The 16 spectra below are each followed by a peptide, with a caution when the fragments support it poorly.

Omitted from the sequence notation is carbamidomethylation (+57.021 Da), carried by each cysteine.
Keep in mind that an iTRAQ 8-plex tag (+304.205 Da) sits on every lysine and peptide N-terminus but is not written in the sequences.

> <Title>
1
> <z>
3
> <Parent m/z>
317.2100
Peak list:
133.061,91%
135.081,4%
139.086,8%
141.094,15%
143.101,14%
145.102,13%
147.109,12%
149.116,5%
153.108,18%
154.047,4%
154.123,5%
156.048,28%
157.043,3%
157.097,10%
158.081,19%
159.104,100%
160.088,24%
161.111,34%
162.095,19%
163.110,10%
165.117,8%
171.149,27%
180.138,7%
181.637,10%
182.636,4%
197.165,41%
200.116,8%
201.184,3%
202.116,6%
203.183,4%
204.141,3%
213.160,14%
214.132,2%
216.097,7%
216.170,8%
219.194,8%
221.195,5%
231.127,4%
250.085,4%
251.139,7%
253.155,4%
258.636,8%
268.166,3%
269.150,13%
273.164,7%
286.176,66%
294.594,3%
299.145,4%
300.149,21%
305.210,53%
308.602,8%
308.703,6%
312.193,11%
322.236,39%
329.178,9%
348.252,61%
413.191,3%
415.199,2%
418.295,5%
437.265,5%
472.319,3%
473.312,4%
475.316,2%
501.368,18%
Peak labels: -
Assignment: no peptide assigned
Neutral mass: 948.608 Da

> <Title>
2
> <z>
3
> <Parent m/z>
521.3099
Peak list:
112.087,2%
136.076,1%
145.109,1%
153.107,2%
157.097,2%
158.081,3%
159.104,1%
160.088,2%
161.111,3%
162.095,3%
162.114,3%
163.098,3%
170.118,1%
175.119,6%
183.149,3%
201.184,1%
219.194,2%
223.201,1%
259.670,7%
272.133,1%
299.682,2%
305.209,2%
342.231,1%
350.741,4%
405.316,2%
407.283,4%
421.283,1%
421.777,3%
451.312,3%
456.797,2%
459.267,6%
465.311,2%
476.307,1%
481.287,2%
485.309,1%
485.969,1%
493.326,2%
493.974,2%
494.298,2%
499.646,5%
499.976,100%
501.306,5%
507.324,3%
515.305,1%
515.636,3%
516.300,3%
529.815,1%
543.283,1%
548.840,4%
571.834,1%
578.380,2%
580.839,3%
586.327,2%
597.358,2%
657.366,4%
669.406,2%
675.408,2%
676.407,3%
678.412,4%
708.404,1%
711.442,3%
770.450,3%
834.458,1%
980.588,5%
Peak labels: imm(R-NH3) = 112.087, y1 = 175.119, b2++ = 259.670, y2-NH3 = 272.133, b3-NH3++ = 299.682, b5++ = 421.283, b6++ = 456.797, precursor-CH4SO+++ = 499.976, b2-NH3 = 501.306, b7++ = 507.324, precursor-H2O+++ = 515.305, precursor-NH3+++ = 515.636, b8-H2O++ = 571.834, b8++ = 580.839, y5-CH4SO = 586.327, y6-CH4SO = 657.366, b4-NH3 = 711.442, y7-CH4SO = 770.450, y7 = 834.458, y9-CH4SO = 980.588
Assignment: GRPILATM(ox)INR (confidence 80%) or another sequence or form (confidence 20%)
Neutral mass: 1560.908 Da

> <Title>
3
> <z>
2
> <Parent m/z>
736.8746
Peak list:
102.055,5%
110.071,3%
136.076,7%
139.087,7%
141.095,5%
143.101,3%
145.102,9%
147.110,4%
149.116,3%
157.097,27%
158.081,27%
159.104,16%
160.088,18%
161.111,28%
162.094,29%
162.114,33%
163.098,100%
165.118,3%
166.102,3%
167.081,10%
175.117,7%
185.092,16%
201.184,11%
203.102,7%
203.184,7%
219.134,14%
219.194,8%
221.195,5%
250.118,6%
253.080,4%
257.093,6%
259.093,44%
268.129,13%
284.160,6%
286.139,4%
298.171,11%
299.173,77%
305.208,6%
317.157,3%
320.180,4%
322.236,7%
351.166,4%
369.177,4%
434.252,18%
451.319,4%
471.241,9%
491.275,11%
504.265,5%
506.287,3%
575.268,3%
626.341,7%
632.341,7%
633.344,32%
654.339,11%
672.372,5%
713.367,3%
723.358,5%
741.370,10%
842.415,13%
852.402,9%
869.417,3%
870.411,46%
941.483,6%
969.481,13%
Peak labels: imm(E) = 102.055, imm(Y) = 136.076, y2 = 219.134, y3 = 320.180, b1 = 434.252, b2 = 491.275, y5 = 504.265, a3 = 626.341, b3 = 654.339, b4-H2O = 723.358, b4 = 741.370, a5 = 842.415, b5-H2O = 852.402, b5 = 870.411, a6 = 941.483, b6 = 969.481
Assignment: EGYSEVPSTTV (confidence 98%)
Bonds covered: 8 of 10
Neutral mass: 1471.735 Da

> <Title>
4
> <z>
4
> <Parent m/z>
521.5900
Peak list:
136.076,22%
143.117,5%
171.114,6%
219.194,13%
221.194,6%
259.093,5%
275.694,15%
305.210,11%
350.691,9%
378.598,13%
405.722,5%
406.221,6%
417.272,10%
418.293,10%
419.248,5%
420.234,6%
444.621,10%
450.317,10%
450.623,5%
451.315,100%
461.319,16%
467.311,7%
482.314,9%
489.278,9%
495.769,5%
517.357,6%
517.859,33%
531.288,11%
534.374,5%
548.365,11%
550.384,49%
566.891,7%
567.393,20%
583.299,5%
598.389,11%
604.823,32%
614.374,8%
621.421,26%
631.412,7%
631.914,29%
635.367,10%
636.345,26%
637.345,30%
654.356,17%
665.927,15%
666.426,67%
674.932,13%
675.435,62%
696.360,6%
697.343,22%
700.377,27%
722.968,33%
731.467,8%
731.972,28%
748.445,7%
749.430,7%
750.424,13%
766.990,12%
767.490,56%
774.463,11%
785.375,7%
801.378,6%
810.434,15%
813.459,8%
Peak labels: y2++ = 275.694, whole tag = 305.210, y1 = 451.315, b3++ = 461.319, b4++ = 517.859, y2 = 550.384, b5++ = 567.393, y3 = 621.421, b6++ = 631.914, b7-H2O++ = 666.426, b7++ = 675.435, b8-H2O++ = 722.968, b8++ = 731.972, b9++ = 767.490
Assignment: KLALVESLAVK (confidence 90%)
Bonds covered: 8 of 10
Neutral mass: 2082.331 Da

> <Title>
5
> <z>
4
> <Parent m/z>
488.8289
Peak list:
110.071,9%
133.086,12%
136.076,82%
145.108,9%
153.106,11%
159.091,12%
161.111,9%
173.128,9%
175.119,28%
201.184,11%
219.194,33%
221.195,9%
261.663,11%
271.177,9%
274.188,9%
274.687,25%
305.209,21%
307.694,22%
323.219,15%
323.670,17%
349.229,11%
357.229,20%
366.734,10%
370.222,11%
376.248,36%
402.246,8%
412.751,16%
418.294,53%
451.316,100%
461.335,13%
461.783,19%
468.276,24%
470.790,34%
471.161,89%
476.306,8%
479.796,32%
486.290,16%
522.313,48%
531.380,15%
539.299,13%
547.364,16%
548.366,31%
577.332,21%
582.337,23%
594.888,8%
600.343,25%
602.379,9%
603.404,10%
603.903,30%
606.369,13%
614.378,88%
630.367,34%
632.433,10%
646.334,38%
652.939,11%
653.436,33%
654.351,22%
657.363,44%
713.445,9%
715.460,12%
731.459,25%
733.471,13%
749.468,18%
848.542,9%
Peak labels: y2++ = 274.687, whole tag = 305.209, b1 = 418.294, y1 = 451.316, b5++ = 547.364, y2 = 548.366, b6++ = 603.903, b7++ = 653.436
Assignment: LKGVSLVVPK (confidence 70%) or another sequence or form (confidence 30%)
Neutral mass: 1951.286 Da

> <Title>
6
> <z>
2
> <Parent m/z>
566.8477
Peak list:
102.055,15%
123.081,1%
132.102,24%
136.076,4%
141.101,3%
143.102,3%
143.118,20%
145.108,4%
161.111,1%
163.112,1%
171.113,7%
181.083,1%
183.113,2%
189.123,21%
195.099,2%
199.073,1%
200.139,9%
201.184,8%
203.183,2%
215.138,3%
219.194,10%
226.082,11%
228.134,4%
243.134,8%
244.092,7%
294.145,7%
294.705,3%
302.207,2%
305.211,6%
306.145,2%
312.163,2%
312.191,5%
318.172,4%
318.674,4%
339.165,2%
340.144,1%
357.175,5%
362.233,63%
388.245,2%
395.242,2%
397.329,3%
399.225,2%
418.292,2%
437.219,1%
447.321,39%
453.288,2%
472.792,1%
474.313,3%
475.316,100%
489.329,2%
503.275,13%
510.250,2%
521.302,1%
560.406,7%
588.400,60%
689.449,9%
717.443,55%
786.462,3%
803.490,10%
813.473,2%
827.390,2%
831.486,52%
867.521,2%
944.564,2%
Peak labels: imm(E) = 102.055, y1 = 132.102, y2-H2O = 171.113, y2 = 189.123, internal-NL-CO = 200.139, internal-LE-CO = 215.138, internal-EN-H2O = 226.082, internal-NL = 228.134, internal-LE = 243.134, internal-EN = 244.092, y3 = 302.207, whole tag = 305.211, internal-LEN-H2O = 339.165, internal-LEN = 357.175, b1 = 362.233, y4-NH3 = 399.225, a2 = 447.321, b2 = 475.316, a3 = 560.406, b3 = 588.400, a4 = 689.449, b4 = 717.443, a5 = 803.490, b5-H2O = 813.473, b5 = 831.486, b6 = 944.564
Assignment: GILENLGL (confidence 95%)
Bonds covered: 7 of 7
Neutral mass: 1131.681 Da

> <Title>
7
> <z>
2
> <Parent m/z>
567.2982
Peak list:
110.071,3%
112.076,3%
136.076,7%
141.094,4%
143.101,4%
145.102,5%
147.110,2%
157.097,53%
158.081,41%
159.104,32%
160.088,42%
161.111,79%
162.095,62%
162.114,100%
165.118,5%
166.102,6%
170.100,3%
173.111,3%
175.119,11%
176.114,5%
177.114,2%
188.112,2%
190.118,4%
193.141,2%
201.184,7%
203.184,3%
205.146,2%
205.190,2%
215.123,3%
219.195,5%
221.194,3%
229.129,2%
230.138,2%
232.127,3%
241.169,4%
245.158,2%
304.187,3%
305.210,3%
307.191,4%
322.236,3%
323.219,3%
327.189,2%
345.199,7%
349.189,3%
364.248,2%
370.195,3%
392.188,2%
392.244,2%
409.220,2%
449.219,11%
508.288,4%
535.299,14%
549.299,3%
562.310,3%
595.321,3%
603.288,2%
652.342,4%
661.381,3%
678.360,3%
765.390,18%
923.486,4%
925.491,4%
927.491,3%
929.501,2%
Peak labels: imm(Y) = 136.076, y1 = 175.119, y2-NH3 = 229.129, whole tag = 305.210, a1 = 364.248, b1 = 392.244, y3 = 409.220, y4 = 508.288, precursor-CH4SO++ = 535.299, b3-CH4SO = 562.310, y5 = 595.321, b4-CH4SO = 661.381, y6-CH4SO = 678.360
Assignment: SM(ox)SVYAR (confidence 85%) or another sequence or form (confidence 15%)
Bonds covered: 5 of 6
Neutral mass: 1132.582 Da

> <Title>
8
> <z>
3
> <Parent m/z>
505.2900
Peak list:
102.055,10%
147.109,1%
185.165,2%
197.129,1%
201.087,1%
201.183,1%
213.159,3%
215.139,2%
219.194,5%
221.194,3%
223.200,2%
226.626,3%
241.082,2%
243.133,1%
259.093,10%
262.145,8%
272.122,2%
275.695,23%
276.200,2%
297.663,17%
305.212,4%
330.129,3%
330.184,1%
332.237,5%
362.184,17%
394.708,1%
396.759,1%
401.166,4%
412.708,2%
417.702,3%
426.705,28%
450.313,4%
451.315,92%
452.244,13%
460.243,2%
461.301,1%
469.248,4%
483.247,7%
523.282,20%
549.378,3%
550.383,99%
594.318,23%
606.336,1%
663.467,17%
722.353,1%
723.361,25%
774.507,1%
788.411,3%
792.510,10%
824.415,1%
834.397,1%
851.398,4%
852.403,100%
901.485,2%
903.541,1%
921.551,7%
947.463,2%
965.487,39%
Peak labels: imm(E) = 102.055, y2++ = 275.695, whole tag = 305.212, y3++ = 332.237, y4++ = 396.759, y1 = 451.315, y2 = 550.383, y3 = 663.467, y4 = 792.510, y5-NH3 = 903.541
Assignment: ECQEIVK (confidence 40%) or another sequence or form (confidence 60%)
Neutral mass: 1512.848 Da

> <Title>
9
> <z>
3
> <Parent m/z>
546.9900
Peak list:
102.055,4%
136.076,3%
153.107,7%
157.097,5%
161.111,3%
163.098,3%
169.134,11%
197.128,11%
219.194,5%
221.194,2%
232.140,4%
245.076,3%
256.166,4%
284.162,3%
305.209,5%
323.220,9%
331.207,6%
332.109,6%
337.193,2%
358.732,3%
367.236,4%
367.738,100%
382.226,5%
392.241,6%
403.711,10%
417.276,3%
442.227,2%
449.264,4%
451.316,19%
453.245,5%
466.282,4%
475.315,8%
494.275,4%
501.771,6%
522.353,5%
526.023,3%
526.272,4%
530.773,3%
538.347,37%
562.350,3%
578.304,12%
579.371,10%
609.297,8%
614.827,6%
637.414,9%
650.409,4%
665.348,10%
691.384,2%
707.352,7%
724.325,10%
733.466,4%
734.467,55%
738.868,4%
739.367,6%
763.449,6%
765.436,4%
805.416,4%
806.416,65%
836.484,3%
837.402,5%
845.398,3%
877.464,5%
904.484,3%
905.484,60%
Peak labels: imm(E) = 102.055, internal-VP-CO = 169.134, internal-VP = 197.128, internal-ED = 245.076, whole tag = 305.209, internal-SED = 332.109, y4-H2O++ = 358.732, y4++ = 367.738, y5++ = 417.276, y1 = 451.316, b2 = 475.315, y2 = 538.347, b3 = 562.350, y3 = 637.414, b4 = 691.384, y4 = 734.467, b5 = 806.416, b6 = 905.484
Assignment: GLSEDVPVSK (confidence 99%)
Bonds covered: 8 of 9
Neutral mass: 1637.948 Da

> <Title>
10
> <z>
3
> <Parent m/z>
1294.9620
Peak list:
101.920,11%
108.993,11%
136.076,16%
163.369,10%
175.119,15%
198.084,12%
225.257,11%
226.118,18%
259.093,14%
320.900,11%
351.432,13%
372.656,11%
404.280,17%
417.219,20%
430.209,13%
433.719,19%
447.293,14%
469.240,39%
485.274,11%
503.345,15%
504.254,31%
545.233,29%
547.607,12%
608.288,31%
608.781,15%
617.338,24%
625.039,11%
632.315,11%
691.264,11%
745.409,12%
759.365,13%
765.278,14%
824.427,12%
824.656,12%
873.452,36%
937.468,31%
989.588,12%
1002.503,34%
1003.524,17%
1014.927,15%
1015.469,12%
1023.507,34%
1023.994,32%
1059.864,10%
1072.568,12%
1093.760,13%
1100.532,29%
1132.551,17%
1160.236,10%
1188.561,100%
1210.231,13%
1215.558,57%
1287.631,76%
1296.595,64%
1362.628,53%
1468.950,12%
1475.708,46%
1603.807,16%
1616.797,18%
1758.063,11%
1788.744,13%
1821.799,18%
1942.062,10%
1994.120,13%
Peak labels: imm(Y) = 136.076, y1 = 175.119, internal-PQ = 226.118, internal-EE = 259.093, y4 = 417.219, internal-FPQG = 430.209, b2 = 447.293, y5 = 504.254, internal-PQGFD = 545.233, y6 = 617.338, y7 = 745.409, y9 = 873.452, b7 = 937.468, y10 = 1002.503, y20++ = 1023.507, b8 = 1100.532, y12 = 1188.561, b9 = 1215.558, y13 = 1287.631, b10 = 1362.628, b11 = 1475.708, y16 = 1616.797
Assignment: AASM(ox)ANAYDFIQSFPQGFDTIVGEEGAQLSGGQR (confidence 99%)
Bonds covered: 17 of 33
Neutral mass: 3881.864 Da

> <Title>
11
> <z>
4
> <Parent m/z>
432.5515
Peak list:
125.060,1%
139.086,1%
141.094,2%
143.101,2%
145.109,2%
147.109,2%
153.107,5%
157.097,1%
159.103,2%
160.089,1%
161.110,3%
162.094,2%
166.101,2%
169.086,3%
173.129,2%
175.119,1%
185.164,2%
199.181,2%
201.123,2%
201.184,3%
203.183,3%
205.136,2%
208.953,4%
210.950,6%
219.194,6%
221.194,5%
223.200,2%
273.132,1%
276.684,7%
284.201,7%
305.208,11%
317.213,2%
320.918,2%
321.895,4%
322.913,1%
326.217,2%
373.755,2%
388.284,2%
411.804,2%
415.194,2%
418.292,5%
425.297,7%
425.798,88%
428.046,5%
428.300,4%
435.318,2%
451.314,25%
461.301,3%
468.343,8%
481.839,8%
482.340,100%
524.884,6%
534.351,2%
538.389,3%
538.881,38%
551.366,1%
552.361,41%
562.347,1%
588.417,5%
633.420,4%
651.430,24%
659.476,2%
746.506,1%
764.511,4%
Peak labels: internal-VT = 201.123, y2++ = 276.684, whole tag = 305.208, y3-H2O++ = 317.213, y3++ = 326.217, y4-H2O++ = 373.755, b1 = 418.292, b2++ = 425.798, precursor-H2O++++ = 428.046, precursor-H2O++++ iso1 = 428.300, y1 = 451.314, b3++ = 482.340, y2-H2O = 534.351, b4++ = 538.881, y2 = 552.361, b5++ = 588.417, y3-H2O = 633.420, y3 = 651.430, y4-H2O = 746.506, y4 = 764.511
Assignment: IKLIVTK (confidence 95%)
Bonds covered: 6 of 6
Neutral mass: 1726.177 Da

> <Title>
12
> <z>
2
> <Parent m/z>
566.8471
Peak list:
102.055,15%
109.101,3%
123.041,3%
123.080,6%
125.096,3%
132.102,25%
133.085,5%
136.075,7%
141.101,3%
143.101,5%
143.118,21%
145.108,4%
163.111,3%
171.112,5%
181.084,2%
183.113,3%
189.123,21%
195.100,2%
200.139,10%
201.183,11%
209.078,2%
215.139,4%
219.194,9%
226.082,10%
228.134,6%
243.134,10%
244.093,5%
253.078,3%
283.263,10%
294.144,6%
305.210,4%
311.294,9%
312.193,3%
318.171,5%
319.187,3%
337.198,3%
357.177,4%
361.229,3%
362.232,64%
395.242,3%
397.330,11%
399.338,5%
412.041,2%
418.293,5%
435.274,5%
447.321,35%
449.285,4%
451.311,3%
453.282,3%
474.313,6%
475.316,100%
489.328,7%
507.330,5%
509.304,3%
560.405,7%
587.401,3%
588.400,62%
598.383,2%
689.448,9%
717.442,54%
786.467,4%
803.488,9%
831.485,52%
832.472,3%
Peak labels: imm(E) = 102.055, y1 = 132.102, y2-H2O = 171.112, y2 = 189.123, internal-NL-CO = 200.139, internal-LE-CO = 215.139, internal-EN-H2O = 226.082, internal-NL = 228.134, internal-LE = 243.134, internal-EN = 244.093, whole tag = 305.210, internal-LEN = 357.177, b1 = 362.232, a2 = 447.321, b2 = 475.316, a3 = 560.405, b3 = 588.400, a4 = 689.448, b4 = 717.442, a5 = 803.488, b5 = 831.485
Assignment: GILENLGL (confidence 90%)
Bonds covered: 7 of 7
Neutral mass: 1131.680 Da

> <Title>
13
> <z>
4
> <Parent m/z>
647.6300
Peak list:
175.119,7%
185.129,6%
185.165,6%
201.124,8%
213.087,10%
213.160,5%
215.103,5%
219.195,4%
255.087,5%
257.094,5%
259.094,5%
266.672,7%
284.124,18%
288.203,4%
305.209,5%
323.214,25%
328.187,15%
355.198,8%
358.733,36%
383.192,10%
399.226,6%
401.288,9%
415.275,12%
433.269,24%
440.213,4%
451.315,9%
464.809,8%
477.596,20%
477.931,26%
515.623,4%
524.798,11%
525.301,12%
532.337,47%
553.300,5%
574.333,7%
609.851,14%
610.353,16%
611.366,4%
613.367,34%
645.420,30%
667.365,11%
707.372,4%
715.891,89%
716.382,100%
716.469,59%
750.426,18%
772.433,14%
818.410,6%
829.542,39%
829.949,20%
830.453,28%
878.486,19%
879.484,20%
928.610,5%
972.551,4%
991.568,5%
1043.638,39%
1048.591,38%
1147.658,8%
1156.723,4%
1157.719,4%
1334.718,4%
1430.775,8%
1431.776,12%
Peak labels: y1 = 175.119, internal-LA = 185.129, internal-VL-CO = 185.165, internal-PD = 213.087, internal-VL = 213.160, internal-VD = 215.103, internal-PDA = 284.124, y2 = 288.203, internal-LVD = 328.187, internal-PDAV = 383.192, internal-ALVD = 399.226, y3 = 401.288, b1 = 433.269, internal-PDAVG = 440.213, y13+++ = 477.596, y13+++ iso1 = 477.931, y9++ = 524.798, y9++ iso1 = 525.301, b2 = 532.337, internal-PDAVGI = 553.300, y10++ = 574.333, y11++ = 609.851, y11++ iso1 = 610.353, y5 = 613.367, b3 = 645.420, y12++ = 667.365, y13-NH3++ = 707.372, y13++ = 715.891, y6 = 750.426, y14++ = 772.433, b5 = 829.542, y15++ = 829.949, y15++ iso1 = 830.453, y7 = 878.486, y16++ = 879.484, b6 = 928.610, y8 = 991.568, b7 = 1043.638, y9 = 1048.591, y10 = 1147.658, b8 = 1156.723, b8 iso1 = 1157.719, y13 = 1430.775, y13 iso1 = 1431.776
Assignment: QVLALVDLPDAVGIQHPDILR picked at isotope +1 (confidence 90%)
Bonds covered: 18 of 20
Neutral mass: 2586.491 Da (M+1 peak)

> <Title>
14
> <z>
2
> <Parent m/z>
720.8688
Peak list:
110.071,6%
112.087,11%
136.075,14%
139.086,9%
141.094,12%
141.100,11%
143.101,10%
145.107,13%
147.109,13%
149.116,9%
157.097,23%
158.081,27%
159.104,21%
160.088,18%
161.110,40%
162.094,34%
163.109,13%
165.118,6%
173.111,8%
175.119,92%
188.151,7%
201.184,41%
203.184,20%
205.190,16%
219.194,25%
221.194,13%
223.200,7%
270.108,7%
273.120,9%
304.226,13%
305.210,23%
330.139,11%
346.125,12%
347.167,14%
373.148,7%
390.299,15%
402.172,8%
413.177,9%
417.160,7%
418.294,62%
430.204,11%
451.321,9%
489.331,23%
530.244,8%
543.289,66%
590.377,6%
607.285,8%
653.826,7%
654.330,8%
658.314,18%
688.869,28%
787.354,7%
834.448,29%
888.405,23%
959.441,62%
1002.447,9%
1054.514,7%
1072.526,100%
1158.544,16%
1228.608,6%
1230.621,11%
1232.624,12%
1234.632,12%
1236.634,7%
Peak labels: imm(R-NH3) = 112.087, y1 = 175.119, y2-NH3 = 273.120, whole tag = 305.210, y3-NH3 = 330.139, internal-TED = 346.125, y3 = 347.167, a1 = 390.299, internal-ATED = 417.160, b1 = 418.294, y4-CH4SO = 430.204, b2 = 489.331, y5-CH4SO = 543.289, b3 = 590.377, y5 = 607.285, y6-CH4SO = 658.314, precursor-CH4SO++ = 688.869, y7-CH4SO = 787.354, b5 = 834.448, y8-CH4SO = 888.405, y9-CH4SO = 959.441
Assignment: LATEDLM(ox)GDR (confidence 80%) or another sequence or form (confidence 20%)
Neutral mass: 1439.723 Da

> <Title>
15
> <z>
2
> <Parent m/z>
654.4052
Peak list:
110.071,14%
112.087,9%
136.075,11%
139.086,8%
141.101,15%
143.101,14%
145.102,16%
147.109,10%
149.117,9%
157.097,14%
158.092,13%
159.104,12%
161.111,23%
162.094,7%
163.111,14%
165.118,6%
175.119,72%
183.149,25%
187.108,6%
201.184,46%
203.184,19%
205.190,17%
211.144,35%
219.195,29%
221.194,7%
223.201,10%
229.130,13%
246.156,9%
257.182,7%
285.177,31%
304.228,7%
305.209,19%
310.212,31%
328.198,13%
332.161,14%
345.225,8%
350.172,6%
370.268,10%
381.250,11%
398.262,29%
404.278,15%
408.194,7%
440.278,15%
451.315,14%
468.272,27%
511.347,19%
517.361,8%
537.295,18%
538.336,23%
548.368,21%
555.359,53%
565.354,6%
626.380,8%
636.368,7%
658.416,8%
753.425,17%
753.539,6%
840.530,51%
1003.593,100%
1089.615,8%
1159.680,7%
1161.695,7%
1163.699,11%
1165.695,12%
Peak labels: imm(R-NH3) = 112.087, imm(Y) = 136.075, y1-NH3 = 158.092, y1 = 175.119, y2-NH3 = 229.130, y2 = 246.156, internal-VPI = 310.212, y3-NH3 = 328.198, y3 = 345.225, internal-PIVA = 381.250, a1 = 440.278, b1 = 468.272, b2-H2O = 537.295, y5-NH3 = 538.336, y5 = 555.359, a3 = 626.380, b3-H2O = 636.368, y8 = 840.530
Assignment: YSVVPIVAR (confidence 80%) or another sequence or form (confidence 20%)
Neutral mass: 1306.796 Da

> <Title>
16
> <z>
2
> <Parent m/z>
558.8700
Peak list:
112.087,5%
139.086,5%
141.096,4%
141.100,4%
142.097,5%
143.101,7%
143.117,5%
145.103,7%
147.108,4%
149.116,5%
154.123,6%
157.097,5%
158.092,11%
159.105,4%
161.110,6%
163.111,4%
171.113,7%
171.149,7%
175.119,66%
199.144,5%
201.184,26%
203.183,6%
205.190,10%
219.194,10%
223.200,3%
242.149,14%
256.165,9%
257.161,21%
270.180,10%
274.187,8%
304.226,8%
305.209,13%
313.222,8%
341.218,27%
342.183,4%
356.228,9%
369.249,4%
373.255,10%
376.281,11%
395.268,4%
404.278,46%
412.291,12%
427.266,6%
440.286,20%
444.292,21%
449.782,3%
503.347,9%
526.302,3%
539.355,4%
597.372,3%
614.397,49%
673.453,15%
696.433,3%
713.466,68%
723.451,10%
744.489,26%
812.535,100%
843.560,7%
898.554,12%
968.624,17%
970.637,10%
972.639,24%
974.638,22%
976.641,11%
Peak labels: imm(R-NH3) = 112.087, internal-GL-CO = 143.117, internal-VG = 157.097, y1-NH3 = 158.092, internal-GL = 171.113, internal-VV-CO = 171.149, y1 = 175.119, internal-VV = 199.144, internal-GLA = 242.149, y2-NH3 = 257.161, internal-VGL = 270.180, y2 = 274.187, internal-VGLA = 341.218, y3-NH3 = 356.228, y3 = 373.255, a1 = 376.281, b1 = 404.278, y4-NH3 = 427.266, y4 = 444.292, b2 = 503.347, y6-NH3 = 597.372, y6 = 614.397, b4 = 673.453, y7-NH3 = 696.433, y7 = 713.466, b5 = 744.489, b6 = 843.560
Assignment: VVGLAVVR (confidence 90%)
Bonds covered: 6 of 7
Neutral mass: 1115.725 Da

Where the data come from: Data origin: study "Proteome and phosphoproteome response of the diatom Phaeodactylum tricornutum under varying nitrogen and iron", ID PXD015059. The sample was taken from Phaeodactylum tricornutum. Enzymatic digestion was performed using trypsin. Spectrometer: LTQ Orbitrap Velos.